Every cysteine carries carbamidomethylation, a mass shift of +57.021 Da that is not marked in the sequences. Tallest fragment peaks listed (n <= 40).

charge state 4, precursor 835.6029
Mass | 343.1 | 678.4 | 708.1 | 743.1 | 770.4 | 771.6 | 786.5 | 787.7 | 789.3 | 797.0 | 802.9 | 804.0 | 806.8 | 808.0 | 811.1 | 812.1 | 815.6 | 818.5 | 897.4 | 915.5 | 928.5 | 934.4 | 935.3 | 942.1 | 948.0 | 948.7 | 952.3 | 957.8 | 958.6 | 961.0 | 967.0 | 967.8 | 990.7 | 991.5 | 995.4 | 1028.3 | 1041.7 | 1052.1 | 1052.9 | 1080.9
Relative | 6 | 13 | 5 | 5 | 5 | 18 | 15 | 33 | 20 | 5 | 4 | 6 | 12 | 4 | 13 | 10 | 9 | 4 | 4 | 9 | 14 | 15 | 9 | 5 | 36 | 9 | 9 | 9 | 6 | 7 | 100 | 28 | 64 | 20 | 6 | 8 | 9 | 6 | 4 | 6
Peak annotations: y12++ at 708.1; y14++ +SK at 815.6; y24+++ at 948.0; y25+++ +G at 967.0; y26+++ +A at 990.7; y27+++ +L at 1028.3; y28+++ +A at 1052.1; y29+++ +S at 1080.9; b28+++ at 1041.7; b16-H3PO4++ at 806.8; a4 at 343.1; precursor-H3PO4++++ at 811.1
Top candidate: VSALAGPS(+79.97)SDDENEEESKPEKEDEPQEDAK
Confidence: very low
Close rivals: VS(+79.97)ALAGPSSDDENEEESKPEKEDEPQEDAK - very low; VSALAGPSS(+79.97)DDENEEESKPEKEDEPQEDAK - very low; VSALAGPSSDDENEEES(+79.97)KPEKEDEPQEDAK - very low
The fragments leave the site open.
Organism: Mus musculus
Precursor neutral mass: 3338.382 Da

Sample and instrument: The specimen is from Mus musculus. The proteins had been digested by trypsin. Spectra were acquired by CID fragmentation; the instrument was LTQ Orbitrap Elite. Fragment m/z values are accurate only to about 0.5.